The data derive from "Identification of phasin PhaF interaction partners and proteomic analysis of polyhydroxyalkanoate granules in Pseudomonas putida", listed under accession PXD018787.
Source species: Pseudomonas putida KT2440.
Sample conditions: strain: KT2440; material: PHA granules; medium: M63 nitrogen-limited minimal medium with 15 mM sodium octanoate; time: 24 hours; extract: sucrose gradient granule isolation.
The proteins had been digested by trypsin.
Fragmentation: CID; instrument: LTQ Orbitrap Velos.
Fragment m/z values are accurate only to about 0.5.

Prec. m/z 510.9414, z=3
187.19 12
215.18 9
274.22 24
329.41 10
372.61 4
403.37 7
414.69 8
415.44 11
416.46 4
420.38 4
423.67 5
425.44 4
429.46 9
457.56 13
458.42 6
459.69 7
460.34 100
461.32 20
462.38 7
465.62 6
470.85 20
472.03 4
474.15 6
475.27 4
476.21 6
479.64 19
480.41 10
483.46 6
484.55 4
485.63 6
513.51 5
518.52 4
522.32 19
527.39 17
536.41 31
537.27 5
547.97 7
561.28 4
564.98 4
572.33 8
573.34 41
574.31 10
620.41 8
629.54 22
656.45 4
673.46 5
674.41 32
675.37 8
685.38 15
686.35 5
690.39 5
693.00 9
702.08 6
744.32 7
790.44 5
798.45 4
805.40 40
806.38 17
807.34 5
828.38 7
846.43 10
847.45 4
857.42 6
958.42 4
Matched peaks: 274.22 y2; 403.37 y3; 414.69 y7-H2O²⁺; 423.67 y7²⁺; 429.46 b7²⁺; 460.34 y4; 461.32 y4 M+1; 470.85 b8-H2O²⁺; 479.64 b8²⁺; 527.39 b9-H2O²⁺; 536.41 b9²⁺; 564.98 b10²⁺; 572.33 b5; 573.34 y5; 574.31 y5 M+1; 620.41 b11-H2O²⁺; 629.54 b11²⁺; 674.41 y6; 675.37 y6 M+1; 685.38 b6; 686.35 b6 M+1; 693.00 y12-H2O²⁺; 702.08 y12²⁺; 846.43 y7; 847.45 y7 M+1; 857.42 b7; 958.42 b8
Potential peptides:
#1 KKDEALD(cam)TLGEVR: 0.90
PTMs: carbamidomethylation on D7
Error: -1.7 ppm
Cleavages seen: 8 of 12
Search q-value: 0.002
Neutral mass: 1529.802 Da
Stretches of unproven order: K2-A5, V12-R13